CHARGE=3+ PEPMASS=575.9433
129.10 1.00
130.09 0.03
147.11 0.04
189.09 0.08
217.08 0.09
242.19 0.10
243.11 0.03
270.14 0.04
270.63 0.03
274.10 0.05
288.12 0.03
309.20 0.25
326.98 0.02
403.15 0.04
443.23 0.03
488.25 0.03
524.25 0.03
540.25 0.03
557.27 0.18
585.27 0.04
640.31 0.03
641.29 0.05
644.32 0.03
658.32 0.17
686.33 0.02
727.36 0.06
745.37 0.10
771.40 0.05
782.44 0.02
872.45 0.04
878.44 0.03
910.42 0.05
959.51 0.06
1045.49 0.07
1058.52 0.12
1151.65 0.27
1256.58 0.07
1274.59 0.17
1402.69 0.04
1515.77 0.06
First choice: [+57.0215]-EKMQKLGEGEGSM[+15.9949]TK
Estimated confidence: very low, 20%
Close rivals: EKM[+57.0215]QKLGEGEGSM[+15.9949]TK [very low, 5%]; [+57.0215]-EKM[+15.9949]QKLGEGEGSMTK [very low, 5%]
Localization is not certain.
Peak annotations, taking the likeliest candidate: 129.10 is y1-18, 1058.52 is b9, 872.45 is b7, 147.11 is y1, 130.09 is y1-17

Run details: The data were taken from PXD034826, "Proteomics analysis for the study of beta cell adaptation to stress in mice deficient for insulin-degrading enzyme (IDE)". Sample origin: Mus musculus. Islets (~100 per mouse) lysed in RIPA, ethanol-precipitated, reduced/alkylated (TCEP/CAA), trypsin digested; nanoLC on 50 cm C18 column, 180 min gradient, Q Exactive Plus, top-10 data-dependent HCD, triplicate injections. Conditions of this sample: strain: NOD; material: pancreatic islets. Proteins were cut into peptides with trypsin. Peaks come from MaxQuant's processed lists, in which most multiply charged fragments are given as 1+.